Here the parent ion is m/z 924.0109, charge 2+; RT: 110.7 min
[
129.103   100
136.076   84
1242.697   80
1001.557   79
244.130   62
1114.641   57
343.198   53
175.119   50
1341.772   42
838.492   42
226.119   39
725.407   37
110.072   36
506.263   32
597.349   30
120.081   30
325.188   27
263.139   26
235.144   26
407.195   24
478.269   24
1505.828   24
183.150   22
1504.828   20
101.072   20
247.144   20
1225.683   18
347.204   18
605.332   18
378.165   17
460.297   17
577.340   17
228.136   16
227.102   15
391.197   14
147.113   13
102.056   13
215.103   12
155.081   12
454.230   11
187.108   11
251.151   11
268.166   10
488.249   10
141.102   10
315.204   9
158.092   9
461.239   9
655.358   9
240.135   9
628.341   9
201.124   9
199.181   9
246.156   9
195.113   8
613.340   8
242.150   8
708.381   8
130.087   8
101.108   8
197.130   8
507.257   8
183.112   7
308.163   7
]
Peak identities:
175.119: y1 +R
246.156: y2 +A
347.204: y3 +T
597.349: y5 +HL
725.407: y6 +Q
838.492: y7 +L
1001.557: y8 +Y
1114.641: y9 +L
1242.697: y10 +Q
1341.772: y11 +V
1504.828: y12 +Y
244.130: b2 +KD
343.198: b3 +V
506.263: b4 +Y
605.332: b5 +V
158.092: y1-NH3
708.381: y6-NH3
1225.683: y10-NH3
613.340: y10-NH3++
226.119: b2-H2O
227.102: b2-NH3
325.188: b3-H2O
488.249: b4-H2O
101.108: a1
315.204: a3
478.269: a4
577.340: a5
187.108: DV-CO internal
215.103: DV internal
228.136: VQ internal
235.144: VY-CO internal
242.150: QL internal
251.151: HL internal
263.139: VY internal
378.165: DVY internal
391.197: YVQ internal
101.072: imm Q
110.072: imm H
136.076: imm Y
1505.828: y12 iso1
Peptide matches: {"KDVYVQLYLQHLTAR": "confident"}
Modifications: none
Elemental formula: C85H135N23O23
Share of listed intensity explained: 75%
Bonds covered: 12 of 14
From protein: Lamina-associated polypeptide 2, isoform alpha (TMPO, P42166)

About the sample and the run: The sample comes from Homo sapiens. The sample: material: peripheral blood mononuclear cells; treatment: inflammatory stimulation; extract: nuclear proteins; method: Q Exactive LC-MS/MS. Proteins were digested with trypsin. Fragment ions were generated by HCD.